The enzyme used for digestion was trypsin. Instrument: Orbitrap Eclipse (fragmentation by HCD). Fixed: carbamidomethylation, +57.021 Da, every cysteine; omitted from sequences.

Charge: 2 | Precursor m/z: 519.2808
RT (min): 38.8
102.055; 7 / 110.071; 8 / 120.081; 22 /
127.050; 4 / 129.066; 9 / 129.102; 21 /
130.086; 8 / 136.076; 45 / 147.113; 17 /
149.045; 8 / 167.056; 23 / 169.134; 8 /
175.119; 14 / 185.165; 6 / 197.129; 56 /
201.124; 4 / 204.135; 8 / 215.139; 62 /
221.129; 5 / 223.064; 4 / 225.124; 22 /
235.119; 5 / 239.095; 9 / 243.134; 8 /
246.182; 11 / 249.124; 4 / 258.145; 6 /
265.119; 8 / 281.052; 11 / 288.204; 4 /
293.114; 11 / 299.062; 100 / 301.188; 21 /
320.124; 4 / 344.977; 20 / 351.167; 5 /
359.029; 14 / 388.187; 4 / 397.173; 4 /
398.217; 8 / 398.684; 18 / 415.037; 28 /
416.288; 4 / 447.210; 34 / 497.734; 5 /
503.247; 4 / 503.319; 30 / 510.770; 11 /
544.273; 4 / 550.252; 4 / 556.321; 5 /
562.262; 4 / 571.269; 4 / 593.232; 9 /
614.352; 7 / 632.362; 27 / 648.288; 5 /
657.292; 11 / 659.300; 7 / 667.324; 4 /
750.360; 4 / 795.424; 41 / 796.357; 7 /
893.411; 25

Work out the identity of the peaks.
y1 (147.113) | y2 (246.182) | y4 (416.288) | y5 (503.319) | y6 (632.362) | y7 (795.424) | y7++ (398.217) | b2 (243.134) | y1-H2O (129.102) | y1-NH3 (130.086) | y6-H2O (614.352) | b2-H2O (225.124) | b3-H2O (388.187) | a1 (102.055) | a2 (215.139) | prec-NH3++ (510.770) | int. SAV (258.145) | imm. Y (136.076)

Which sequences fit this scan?
EIYESAVVK
Est. probability: 0.99

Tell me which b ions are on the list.
b2.

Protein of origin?
Bromodomain adjacent to zinc finger domain protein 1A (H671_5g14938, A0A061I383), residues 505 to 513 (not unique: other genes encoding it, 4).

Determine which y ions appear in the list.
y1, y2, y4, y5, y6 and y7.

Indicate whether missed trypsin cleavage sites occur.
There are none.